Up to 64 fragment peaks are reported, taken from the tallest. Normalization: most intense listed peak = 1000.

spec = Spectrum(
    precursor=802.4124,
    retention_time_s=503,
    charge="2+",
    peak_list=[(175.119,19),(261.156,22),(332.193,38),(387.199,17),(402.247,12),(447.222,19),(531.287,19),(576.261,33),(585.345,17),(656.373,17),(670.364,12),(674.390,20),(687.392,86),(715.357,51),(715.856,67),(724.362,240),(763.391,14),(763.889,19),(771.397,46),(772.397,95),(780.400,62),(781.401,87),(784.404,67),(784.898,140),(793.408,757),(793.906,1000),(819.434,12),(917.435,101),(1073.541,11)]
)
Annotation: 175.119 -> y1 +R, 402.247 -> y3 +VQ, 531.287 -> y4 +E, 687.392 -> y5 +R, 724.362 -> y13^2, 387.199 -> b3 +RTE, 917.435 -> b9, 1073.541 -> b10 +R, 715.357 -> b13^2 +EVQ, 715.856 -> y13-NH3^2, 784.404 -> b8-H2O, 793.408 -> parent-H2O^2, 793.906 -> parent-NH3^2
Ranked matches:
1. RTESLTGGDREVQR, fairly high, 90%
PTMs: none
Formula: C63H110N24O25
Error: +1.8 ppm
Bond coverage: 6 of 13
From protein: Proteasome-activating nucleotidase (pan, Q6LWR0)
Position in protein: 257-270
Neutral mass: 1602.810 Da

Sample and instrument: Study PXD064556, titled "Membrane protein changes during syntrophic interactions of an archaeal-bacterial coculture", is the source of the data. Species listed for the study: Nitratidesulfovibrio vulgaris str. Hildenborough and Methanococcus maripaludis S2. Recorded for this sample: treatment: monoculture; material: whole cells; medium: CCMA medium, anaerobic, 37 °C; time: stationary phase. Cleavage enzyme: trypsin. Mass spectrometer Orbitrap Exploris 480, fragmentation HCD.